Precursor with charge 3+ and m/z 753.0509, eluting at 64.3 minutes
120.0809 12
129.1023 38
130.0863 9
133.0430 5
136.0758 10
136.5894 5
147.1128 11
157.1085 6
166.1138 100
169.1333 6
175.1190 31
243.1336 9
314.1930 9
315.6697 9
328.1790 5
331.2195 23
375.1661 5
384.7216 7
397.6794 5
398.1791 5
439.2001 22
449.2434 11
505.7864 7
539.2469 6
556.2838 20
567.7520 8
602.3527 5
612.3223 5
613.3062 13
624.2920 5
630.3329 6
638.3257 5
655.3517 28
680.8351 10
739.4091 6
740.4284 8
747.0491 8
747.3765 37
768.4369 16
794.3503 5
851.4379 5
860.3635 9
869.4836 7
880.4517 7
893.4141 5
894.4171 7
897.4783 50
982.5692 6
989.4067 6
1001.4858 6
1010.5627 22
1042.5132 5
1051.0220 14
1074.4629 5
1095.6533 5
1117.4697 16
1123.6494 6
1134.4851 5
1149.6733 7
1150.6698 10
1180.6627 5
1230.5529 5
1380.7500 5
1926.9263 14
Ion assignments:
* 166.1138 = y2^2
* 897.4783 = b8
* 747.3765 = precursor-17^3
* 175.1190 = y1
* 655.3517 = b6
* 331.2195 = y2
* 1010.5627 = b9
* 439.2001 = y7^2
* 556.2838 = b5
* 768.4369 = b7
* 1117.4697 = y10-17
* 1926.9263 = b18
* 1051.0220 = y19^2
* 613.3062 = y5-17
* 120.0809 = b2-17^2
* 449.2434 = b8^2
* 680.8351 = y12^2
* 315.6697 = y5^2
* 243.1336 = int IE
* 314.1930 = y2-17
* 860.3635 = y7-17
* 747.0491 = precursor-18^3
* 567.7520 = y10^2
* 880.4517 = b8-17
* 869.4836 = a8
* 505.7864 = b9^2
* 384.7216 = b7^2
* 157.1085 = y1-18
* 982.5692 = a9
* 630.3329 = y5
* 989.4067 = y8-17
* 1123.6494 = b10
* 1001.4858 = y18^2
* 624.2920 = y11^2
* 1380.7500 = b13
* 328.1790 = b6^2
* 851.4379 = y15^2
* 1042.5132 = y19-17^2
* 1095.6533 = a10
* 1180.6627 = b11
* 612.3223 = y5-18
* 1230.5529 = y11-17
* 133.0430 = immonium C(cam)
* 638.3257 = b6-17
Top candidate: RVGNEVIELLGAESC(cam)PSDRR (99%)
Molecular formula: C92H157N31O33S
Share of listed intensity explained: 79%
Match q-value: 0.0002

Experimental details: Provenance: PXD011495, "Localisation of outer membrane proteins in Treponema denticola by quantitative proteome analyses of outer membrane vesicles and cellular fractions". Organism(s): Treponema denticola ATCC 35405. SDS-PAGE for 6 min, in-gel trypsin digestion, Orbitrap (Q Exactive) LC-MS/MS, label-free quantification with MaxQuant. The sample: strain: ATCC 35405. Peptides were generated by digestion with trypsin. The experiment used Q Exactive as its mass spectrometer.